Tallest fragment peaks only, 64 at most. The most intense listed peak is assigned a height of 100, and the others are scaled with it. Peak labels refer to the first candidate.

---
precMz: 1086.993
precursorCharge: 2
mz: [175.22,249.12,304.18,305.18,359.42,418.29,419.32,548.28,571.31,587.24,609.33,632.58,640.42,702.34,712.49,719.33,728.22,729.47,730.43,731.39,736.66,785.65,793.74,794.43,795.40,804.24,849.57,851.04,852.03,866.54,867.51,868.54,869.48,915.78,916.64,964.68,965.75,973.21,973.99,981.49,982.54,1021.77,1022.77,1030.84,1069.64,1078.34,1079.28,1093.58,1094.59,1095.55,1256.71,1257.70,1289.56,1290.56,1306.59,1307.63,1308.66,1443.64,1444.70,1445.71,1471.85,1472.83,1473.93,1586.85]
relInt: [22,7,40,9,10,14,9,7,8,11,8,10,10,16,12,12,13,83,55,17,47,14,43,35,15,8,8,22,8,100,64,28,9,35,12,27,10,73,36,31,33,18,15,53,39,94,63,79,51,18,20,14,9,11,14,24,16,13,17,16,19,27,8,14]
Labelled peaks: 175.22 (y1); 304.18 (y2); 418.29 (y3); 587.24 (b5); 632.58 (y5); 702.34 (b6); 712.49 (y6-NH3); 729.47 (y6); 736.66 (y12++); 849.57 (y7-NH3); 866.54 (y7); 867.51 (y7 isotope); 973.21 (y16++); 981.49 (y8); 1030.84 (y17++); 1078.34 (precursor-H2O++); 1256.71 (y10); 1257.70 (y10 isotope); 1289.56 (b11-H2O); 1290.56 (b11-NH3); 1307.63 (b11); 1308.66 (b11 isotope); 1444.70 (b12); 1445.71 (b12 isotope); 1471.85 (y12); 1586.85 (y13)
Putative peptide: IN(deam)NEDN(deam)SQFKDHPTLNER - 70%; INN(deam)EDN(deam)SQFKDHPTLNER - 20%
The fragments leave the site open.
Source protein: Serine/threonine-protein kinase tousled-like 1 (TLK1, Q9UKI8)
Position in protein: 438-455
Protein's organism: Homo sapiens
Measured neutral mass: 2171.971 Da

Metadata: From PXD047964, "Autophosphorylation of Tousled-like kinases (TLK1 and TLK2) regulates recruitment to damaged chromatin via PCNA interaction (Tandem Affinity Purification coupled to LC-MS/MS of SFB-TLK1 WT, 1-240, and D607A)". The sample material stems from Homo sapiens. Sample details: strain: HEK293T; material: cells; treatment: tandem affinity purification with SFB-TLK1 bait; extract: streptavidin and S-protein affinity purified complexes. Proteins were cut into peptides with trypsin. The experiment used Orbitrap Fusion Lumos as its mass spectrometer. MS2 resolution: low (0.5 m/z tolerance).